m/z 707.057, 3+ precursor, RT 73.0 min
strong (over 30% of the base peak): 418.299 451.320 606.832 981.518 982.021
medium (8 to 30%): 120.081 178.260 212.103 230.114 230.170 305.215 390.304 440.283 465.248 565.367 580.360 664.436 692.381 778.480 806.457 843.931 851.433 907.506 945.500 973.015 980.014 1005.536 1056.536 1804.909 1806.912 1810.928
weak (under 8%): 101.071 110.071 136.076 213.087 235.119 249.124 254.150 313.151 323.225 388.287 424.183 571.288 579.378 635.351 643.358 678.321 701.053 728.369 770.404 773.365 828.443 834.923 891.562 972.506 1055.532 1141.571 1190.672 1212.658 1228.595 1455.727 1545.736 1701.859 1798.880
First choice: [+304.2071]-IFVGGLSPDTPEEK[+304.2071] plus a sodium ion in place of a proton (+21.982 Da), site not determined (prob. 0.90)
Protein match: Heterogeneous nuclear ribonucleoprotein D0 (Hnrnpd, Q60668); Location: 184-197; Protein's organism: Mus musculus
Interpreted peaks:
451.320 → y1
418.299 → b1
305.215 → intact tag
565.367 → b2
851.433 → y13^2
806.457 → y4
907.506 → y5
390.304 → a1
664.436 → b3
580.360 → y2
120.081 → immonium F
692.381 → y3-NH3
778.480 → b5
1141.571 → y7
1212.658 → b9
1455.727 → y11
701.053 → prec-H2O^3
728.369 → y11^2
571.288 → y7^2
891.562 → b6
1701.859 → y13
1228.595 → y8

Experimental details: The material is from Mus musculus. Conditions of this sample: material: heart. Protein cleavage by trypsin. MS/MS on Orbitrap Fusion Lumos, fragmentation by HCD.